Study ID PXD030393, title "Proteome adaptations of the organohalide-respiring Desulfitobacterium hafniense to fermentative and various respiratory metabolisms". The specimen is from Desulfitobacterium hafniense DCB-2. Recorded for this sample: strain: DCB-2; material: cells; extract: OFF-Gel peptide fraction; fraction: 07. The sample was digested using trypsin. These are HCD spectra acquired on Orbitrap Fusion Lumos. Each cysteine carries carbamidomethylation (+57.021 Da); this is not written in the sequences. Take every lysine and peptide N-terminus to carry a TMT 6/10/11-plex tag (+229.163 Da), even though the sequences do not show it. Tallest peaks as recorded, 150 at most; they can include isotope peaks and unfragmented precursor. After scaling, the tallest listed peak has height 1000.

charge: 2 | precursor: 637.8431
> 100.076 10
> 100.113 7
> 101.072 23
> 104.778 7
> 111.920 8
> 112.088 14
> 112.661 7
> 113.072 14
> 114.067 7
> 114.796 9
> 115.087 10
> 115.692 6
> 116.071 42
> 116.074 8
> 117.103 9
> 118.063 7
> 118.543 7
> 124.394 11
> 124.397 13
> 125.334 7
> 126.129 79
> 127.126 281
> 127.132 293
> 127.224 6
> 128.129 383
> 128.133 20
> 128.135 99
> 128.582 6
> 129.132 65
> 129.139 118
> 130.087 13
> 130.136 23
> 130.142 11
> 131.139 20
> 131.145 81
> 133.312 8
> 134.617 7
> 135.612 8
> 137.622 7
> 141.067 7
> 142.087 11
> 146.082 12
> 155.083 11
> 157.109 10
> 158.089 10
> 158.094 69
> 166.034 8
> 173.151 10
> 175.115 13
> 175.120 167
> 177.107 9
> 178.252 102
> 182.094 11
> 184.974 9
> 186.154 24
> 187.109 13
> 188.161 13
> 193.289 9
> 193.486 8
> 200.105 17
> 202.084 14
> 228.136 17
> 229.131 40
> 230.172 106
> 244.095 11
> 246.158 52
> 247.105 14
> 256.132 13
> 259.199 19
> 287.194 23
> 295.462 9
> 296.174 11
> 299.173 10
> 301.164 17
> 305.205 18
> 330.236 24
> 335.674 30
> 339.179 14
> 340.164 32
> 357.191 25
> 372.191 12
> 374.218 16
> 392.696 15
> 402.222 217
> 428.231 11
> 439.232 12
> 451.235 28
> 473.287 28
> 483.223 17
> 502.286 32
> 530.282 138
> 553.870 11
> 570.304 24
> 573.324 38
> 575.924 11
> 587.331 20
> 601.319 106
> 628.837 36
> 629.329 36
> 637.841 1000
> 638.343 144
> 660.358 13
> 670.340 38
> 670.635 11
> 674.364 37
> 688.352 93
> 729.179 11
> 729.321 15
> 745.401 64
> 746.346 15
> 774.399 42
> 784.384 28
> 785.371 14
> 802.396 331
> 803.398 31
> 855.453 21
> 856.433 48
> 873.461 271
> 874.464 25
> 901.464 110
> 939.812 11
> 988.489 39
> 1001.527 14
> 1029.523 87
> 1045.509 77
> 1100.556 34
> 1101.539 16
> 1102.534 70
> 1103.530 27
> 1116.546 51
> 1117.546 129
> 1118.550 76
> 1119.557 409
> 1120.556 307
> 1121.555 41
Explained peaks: 175.120 is y1 +R; 246.158 is y2 +A; 374.218 is y3 +Q; 473.287 is y4 +V; 587.331 is y5 +N; 674.364 is y6 +S; 745.401 is y7 +A; 873.461 is y8 +Q; 988.489 is y9 +D; 287.194 is b1 +G; 402.222 is b2 +D; 530.282 is b3 +Q; 601.319 is b4 +A; 688.352 is b5 +S; 802.396 is b6 +N; 901.464 is b7 +V; 1029.523 is b8 +Q; 1100.556 is b9 +A; 157.109 is y1-H2O; 158.094 is y1-NH3; 229.131 is y2-NH3; 357.191 is y3-NH3; 570.304 is y5-NH3; 855.453 is y8-H2O; 856.433 is y8-NH3; 428.231 is y8-H2O++; 670.340 is b5-H2O; 784.384 is b6-H2O; 785.371 is b6-NH3; 259.199 is a1; 502.286 is a3; 573.324 is a4; 660.358 is a5; 774.399 is a6; 1001.527 is a8; 628.837 is precursor-H2O++; 629.329 is precursor-NH3++; 637.841 is precursor++; 200.105 is internal QA; 202.084 is internal SN; 228.136 is internal VQ; 244.095 is internal DQ; 299.173 is internal VQA; 372.191 is internal ASNV; 101.072 is immonium Q; 112.088 is immonium R-NH3; 230.172 is tag ion; 126.129 is reporter ion; 127.126 is reporter ion; 127.132 is reporter ion; 128.129 is reporter ion; 128.133 is reporter ion; 128.135 is reporter ion; 129.132 is reporter ion; 129.139 is reporter ion; 130.136 is reporter ion; 130.142 is reporter ion; 131.139 is reporter ion; 131.145 is reporter ion; 638.343 is precursor++ isotope; 803.398 is b6 isotope; 874.464 is y8 isotope
Call: GDQASNVQAR
Estimated confidence: 99%
Runners-up: -
Modified residues: only the fixed ones; Chemical formula: C48[13C]4H88N17[15N]O19; Calculated monoisotopic mass: 1273.6578 Da; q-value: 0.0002; Protein: Cold-shock DNA-binding domain protein (Dhaf_4749, B8FYZ2); Organism: Desulfitobacterium hafniense; Neutral mass: 1273.672 Da; Order not fixed by the main ion series: none